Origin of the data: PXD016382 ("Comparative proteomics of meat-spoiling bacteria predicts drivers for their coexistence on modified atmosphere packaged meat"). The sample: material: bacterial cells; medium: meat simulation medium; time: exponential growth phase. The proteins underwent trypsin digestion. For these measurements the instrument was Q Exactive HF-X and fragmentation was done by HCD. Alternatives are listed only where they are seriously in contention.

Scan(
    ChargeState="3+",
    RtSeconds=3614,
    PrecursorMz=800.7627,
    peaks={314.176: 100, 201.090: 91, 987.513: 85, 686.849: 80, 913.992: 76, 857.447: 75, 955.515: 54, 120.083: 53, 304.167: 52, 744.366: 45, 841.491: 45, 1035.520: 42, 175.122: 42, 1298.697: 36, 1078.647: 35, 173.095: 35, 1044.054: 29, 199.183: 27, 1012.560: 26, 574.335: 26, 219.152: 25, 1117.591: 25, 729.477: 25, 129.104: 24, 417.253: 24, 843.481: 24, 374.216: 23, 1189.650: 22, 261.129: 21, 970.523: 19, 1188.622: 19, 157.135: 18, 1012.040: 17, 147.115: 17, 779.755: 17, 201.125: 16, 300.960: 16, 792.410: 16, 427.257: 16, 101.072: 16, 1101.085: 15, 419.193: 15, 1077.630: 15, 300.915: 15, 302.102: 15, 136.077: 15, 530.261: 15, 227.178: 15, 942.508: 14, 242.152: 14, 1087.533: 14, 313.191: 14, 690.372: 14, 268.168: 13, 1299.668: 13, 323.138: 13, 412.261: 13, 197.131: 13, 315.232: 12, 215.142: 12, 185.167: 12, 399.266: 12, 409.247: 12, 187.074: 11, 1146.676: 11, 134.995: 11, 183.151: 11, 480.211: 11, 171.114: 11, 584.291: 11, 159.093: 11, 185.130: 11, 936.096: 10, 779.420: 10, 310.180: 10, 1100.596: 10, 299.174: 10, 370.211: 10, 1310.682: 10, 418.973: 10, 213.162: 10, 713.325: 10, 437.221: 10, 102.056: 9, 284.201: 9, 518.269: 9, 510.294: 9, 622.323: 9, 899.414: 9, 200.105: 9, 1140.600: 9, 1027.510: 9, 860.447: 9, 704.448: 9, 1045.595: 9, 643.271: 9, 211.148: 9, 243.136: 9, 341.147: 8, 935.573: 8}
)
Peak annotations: immonium E at 102.056, a2 at 173.095, y1 at 175.122, b2 at 201.090, y2 at 304.167, b3 at 314.176, internal LIM(+15.99) at 374.216, a4 at 399.266, b4-H2O at 409.247, y3 at 417.253, b4 at 427.257, y10 2+ at 622.323, y11 2+ at 686.849, y12 2+ at 744.366, y14 2+ at 857.447, y15 2+ at 913.992, y16-CH4SO 2+ at 955.515, y16 2+ at 987.513, y17 2+ at 1044.054, y9 at 1087.533, y18 2+ at 1100.596
Peptide matches:
- AELIM(+15.99)LLIDERPEEVTDIER	99%
PTMs: oxidation on M5
Elemental formula: C103H174N26O37S
Calculated mass: 2399.2254 Da
Mass error: +17.0 ppm
Explained intensity: 42%
Cleavages seen: 12 of 19
Source protein: Transcription termination factor Rho (rho, A0A2X0QN42)
Organism: Brochothrix thermosphacta
Neutral mass: 2399.266 Da
Residues the ladder does not order: A1-E2, P12-D17